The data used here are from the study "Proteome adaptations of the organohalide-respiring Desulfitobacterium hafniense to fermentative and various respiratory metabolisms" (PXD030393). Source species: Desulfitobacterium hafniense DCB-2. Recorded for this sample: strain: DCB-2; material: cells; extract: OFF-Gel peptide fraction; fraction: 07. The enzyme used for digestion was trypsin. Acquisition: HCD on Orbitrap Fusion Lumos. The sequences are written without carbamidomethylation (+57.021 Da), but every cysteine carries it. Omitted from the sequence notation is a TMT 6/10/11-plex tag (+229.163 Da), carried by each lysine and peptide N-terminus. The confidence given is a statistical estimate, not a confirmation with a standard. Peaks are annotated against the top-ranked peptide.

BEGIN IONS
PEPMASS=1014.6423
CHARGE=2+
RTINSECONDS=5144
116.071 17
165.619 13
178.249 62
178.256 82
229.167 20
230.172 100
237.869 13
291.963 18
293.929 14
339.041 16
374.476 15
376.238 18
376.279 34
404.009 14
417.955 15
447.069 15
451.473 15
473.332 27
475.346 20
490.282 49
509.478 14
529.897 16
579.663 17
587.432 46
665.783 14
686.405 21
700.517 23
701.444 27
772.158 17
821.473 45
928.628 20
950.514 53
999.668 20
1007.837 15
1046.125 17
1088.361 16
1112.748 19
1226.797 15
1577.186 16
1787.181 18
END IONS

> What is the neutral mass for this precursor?
Mass (neutral) 2027.270 Da, computed as (m/z − 1.00728) × 2.

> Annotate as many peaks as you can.
cleaved tag = 230.17, y(1) = 376.28, y(2) = 475.35, b(1) = 587.43, b(2) = 700.52, y(4) = 701.44, b(4) = 928.63, b(5) = 999.67, b(6) = 1112.75, b(7) = 1226.80

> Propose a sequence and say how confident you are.
KLVEALNTPEVK
Confidence: 0.99